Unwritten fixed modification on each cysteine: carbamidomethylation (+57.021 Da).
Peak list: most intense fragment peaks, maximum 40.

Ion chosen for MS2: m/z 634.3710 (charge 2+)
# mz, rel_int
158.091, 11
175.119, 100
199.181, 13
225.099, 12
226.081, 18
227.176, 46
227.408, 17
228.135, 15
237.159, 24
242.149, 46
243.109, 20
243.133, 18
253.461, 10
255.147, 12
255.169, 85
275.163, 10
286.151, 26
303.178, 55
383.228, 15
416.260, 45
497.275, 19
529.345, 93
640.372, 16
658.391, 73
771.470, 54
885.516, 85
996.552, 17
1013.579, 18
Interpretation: (fo)-LLQNLEILQR (0.90)
Formula: C56H98N16O17
Error: -1.7 ppm
Share of listed intensity explained: 90%
Bond coverage: 8 of 9
From protein: Oxysterol-binding protein-related protein 6 (Osbpl6, Q8BXR9)
Position in protein: 278-287
Protein's organism: Mus musculus
Neutral mass: 1266.727 Da
Stretches of unproven order: L1-L2
Fragment ions:
y1-NH3 158.091
y1 175.119
a2 227.176
int. NL 228.135
b2-H2O 237.159
int. LQ 242.149
int. QN 243.109
int. LE 243.133
b2 255.169
y2-NH3 286.151
y2 303.178
b3 383.228
y3 416.260
b4 497.275
y4 529.345
y5-H2O 640.372
y5 658.391
y6 771.470
y7 885.516
y8-NH3 996.552
y8 1013.579

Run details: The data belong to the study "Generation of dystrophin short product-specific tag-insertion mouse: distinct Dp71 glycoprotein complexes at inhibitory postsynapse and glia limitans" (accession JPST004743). Species sampled: Mus musculus. The digesting enzyme was trypsin. Recorded with HCD fragmentation (instrument: Q Exactive).